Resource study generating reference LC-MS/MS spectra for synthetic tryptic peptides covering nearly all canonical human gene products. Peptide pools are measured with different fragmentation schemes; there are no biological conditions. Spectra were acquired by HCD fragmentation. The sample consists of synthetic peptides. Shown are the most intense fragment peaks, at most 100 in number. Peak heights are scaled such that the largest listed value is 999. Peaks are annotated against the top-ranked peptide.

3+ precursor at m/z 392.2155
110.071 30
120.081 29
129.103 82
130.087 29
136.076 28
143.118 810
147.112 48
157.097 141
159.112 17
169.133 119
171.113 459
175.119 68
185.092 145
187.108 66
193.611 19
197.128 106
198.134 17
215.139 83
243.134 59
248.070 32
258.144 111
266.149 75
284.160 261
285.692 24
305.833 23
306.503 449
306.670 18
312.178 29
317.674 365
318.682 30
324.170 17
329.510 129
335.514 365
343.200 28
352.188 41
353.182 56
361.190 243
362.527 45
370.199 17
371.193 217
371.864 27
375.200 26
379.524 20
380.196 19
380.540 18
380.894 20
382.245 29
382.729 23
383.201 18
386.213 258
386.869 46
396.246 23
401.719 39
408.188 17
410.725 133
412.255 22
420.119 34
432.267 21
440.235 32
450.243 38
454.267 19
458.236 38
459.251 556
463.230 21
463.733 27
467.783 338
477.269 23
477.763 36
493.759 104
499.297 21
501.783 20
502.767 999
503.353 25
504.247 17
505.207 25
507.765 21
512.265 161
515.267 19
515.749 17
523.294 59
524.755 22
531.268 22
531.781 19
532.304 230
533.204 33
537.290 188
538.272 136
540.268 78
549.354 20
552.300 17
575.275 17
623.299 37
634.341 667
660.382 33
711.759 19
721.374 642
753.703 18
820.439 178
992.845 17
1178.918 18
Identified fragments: 175.12 = y1 +R | 312.18 = y2 +H | 440.24 = y3 +Q | 537.29 = y4 +P | 634.34 = y5 +P | 317.67 = y5++ | 721.37 = y6 +S | 361.19 = y6++ | 820.44 = y7 +V | 410.73 = y7++ | 459.25 = y8++ +P | 306.50 = y8+++ | 502.77 = y9++ +S | 335.51 = y9+++ | 552.30 = y10++ +V | 171.11 = b2 +AV | 258.14 = b3 +S | 454.27 = b5 +PV | 352.19 = y6-H2O++ | 401.72 = y7-H2O++ | 450.24 = y8-H2O++ | 493.76 = y9-H2O++ | 143.12 = a2 | 386.21 = precursor-H2O+++ | 157.10 = internal SP-CO | 159.11 = internal VS-CO | 169.13 = internal PV-CO | 185.09 = internal SP | 187.11 = internal VS | 197.13 = internal PV | 266.15 = internal VSP-H2O | 284.16 = internal VSP | 371.19 = internal SPVS | 110.07 = immonium H
Putative IDs:
1. AVSPVSPPQHR [high, 99%]
Mass error: -0.7 ppm | Intensity explained: 74%